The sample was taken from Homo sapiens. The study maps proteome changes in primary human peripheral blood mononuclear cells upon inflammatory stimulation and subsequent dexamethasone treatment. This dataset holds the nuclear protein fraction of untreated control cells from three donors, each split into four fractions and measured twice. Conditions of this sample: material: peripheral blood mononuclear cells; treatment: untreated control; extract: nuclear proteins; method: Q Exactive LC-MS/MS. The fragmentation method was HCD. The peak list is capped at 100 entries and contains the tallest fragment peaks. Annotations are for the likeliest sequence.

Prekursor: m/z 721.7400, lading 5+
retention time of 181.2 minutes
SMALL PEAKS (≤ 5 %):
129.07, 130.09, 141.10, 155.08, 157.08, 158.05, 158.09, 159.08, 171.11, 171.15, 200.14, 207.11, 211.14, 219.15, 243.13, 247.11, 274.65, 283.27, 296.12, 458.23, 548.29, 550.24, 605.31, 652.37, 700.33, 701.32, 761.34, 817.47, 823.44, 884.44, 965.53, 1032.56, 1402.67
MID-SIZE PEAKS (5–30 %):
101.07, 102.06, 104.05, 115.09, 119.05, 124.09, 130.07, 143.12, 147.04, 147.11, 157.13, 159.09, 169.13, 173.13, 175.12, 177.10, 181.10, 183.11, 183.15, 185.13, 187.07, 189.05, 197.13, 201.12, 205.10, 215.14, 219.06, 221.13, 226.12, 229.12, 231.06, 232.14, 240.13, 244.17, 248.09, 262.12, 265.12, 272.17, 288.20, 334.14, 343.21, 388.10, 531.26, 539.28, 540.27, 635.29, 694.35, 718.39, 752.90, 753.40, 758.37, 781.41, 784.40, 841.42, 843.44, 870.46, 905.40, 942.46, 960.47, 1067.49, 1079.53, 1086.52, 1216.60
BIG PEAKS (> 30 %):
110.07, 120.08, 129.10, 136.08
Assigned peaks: 175.12: y1 +R; 288.20: y2 +L; 694.35: y5 +YNE; 841.42: y6 +F; 1079.53: y8 +HT; 540.27: y8²⁺; 1216.60: y9 +H; 1402.67: y10 +W; 1067.49: y16²⁺; 158.09: y1-NH3; 531.26: y8-H2O²⁺; 102.06: imm E; 104.05: imm M; 110.07: imm H; 120.08: imm F; 136.08: imm Y; 159.09: imm W
Peptide call: KYPMEHGIITN[Deamidated]WDDMEKIWHHTFYNELR, probability 80% / KYPMEHGIITNWDDMEKIWHHTFYNELR via the M+1 peak, probability 5%